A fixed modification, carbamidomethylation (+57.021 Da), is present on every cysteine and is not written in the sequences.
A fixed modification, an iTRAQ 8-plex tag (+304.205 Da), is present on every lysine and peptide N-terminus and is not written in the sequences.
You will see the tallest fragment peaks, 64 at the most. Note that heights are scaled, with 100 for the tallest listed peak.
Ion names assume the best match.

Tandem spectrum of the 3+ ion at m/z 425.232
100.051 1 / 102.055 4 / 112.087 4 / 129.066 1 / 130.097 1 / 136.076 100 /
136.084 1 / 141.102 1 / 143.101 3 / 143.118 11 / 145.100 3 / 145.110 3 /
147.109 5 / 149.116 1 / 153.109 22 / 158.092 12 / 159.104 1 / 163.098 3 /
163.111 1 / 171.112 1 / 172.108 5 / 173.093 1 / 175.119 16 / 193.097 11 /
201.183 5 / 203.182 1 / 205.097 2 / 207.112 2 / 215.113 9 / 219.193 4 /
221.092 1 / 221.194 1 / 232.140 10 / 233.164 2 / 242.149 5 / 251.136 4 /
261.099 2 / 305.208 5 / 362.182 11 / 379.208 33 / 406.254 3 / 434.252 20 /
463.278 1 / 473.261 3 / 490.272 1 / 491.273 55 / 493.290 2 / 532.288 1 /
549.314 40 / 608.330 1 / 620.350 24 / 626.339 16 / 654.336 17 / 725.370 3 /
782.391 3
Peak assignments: Imm-E 102.055, Imm-R-NH3 112.087, int. AG 129.066, Imm-Y 136.076, int. GL-CO 143.118, y1-NH3 158.092, int. GL 171.112, y1 175.119, int. GY-CO 193.097, int. FG 205.097, y2-NH3 215.113, int. GY 221.092, y2 232.140, int. AGL 242.149, y3-NH3 362.182, y3 379.208, a1 406.254, b1 434.252, a2 463.278, b2-H2O 473.261, b2 491.273, y5-NH3 532.288, y5 549.314, y6 620.350, a3 626.339, b3 654.336, b4 725.370, b5 782.391
Best match: EGYAGLFGR (0.99)
Explained intensity: 83%
Bonds covered: 8 of 8
Stretches of unproven order: none

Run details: The sample was obtained from Prorocentrum donghaiense. The enzyme used for digestion was trypsin. Mass spectrometer: Q Exactive. Fragmentation method: HCD.